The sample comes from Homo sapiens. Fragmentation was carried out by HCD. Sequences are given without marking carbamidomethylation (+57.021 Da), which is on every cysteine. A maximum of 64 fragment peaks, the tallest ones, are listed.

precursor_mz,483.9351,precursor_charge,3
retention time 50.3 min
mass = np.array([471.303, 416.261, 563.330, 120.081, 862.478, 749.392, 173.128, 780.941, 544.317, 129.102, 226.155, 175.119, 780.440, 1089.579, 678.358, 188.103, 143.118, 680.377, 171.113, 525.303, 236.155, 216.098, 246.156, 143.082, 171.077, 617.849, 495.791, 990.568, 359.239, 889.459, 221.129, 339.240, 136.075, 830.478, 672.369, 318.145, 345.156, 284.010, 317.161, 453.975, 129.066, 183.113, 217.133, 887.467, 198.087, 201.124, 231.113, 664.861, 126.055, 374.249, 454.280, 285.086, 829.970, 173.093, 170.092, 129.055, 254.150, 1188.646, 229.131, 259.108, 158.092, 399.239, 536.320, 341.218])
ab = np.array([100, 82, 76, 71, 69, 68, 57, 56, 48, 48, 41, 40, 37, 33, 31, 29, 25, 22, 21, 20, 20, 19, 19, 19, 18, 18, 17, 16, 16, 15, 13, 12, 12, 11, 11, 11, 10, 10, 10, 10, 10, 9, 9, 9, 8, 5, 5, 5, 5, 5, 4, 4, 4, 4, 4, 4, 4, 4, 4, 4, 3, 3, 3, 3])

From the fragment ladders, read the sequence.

The neutral mass calculated from the precursor m/z 483.9351 and charge 3+ is 1448.783 Da.

y series from the C-terminal end, starting value H2O + H+ (19.018):
y1 175.119: +156.101 = R
y2 246.156: +71.037 = A
y3 359.239: +113.083 = L/I
y4 416.261: +57.022 = G
y5 563.330: +147.069 = F
y6 678.358: +115.028 = D
y7 749.392: +71.034 = A
y8 862.478: +113.086 = L/I
y9 990.568: +128.090 = K
Taking the last y ion from MH+ leaves 459.22 = an open gap

b ladder, read from the N-terminal end, beginning with a proton (1.007):
b2 201.124: +200.117 = a gap that fits L/I + S, or T + V (order open)
b? 887.467: +686.343 = an open gap

b 201.124 plus y 990.568 differs from the neutral mass plus two protons by 259.11 = a gap that fits C(+57.02) + V, or M + Q (order open)

That gives [200.117 Da][259.11 Da]KLADFGLAR; these steps do not settle the rest. L stands for leucine or isoleucine, which have the same mass.

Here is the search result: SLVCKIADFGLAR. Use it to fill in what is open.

SL weighs 200.116, for the gap of 200.117.
VC(cam) weighs 259.099, for the gap of 259.11.
The peptide's calculated mass is 1448.781 Da.

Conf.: secure, 99%
Ion assignments:
120.081 → Imm-F
143.118 → internal GL-CO
158.092 → y1-NH3
171.113 → internal GL
173.128 → a2
175.119 → y1
183.113 → b2-H2O
201.124 → b2
229.131 → y2-NH3
246.156 → y2
359.239 → y3
399.239 → y4-NH3
416.261 → y4
495.791 → y9^2+
563.330 → y5
678.358 → y6
749.392 → y7
862.478 → y8
887.467 → b8
990.568 → y9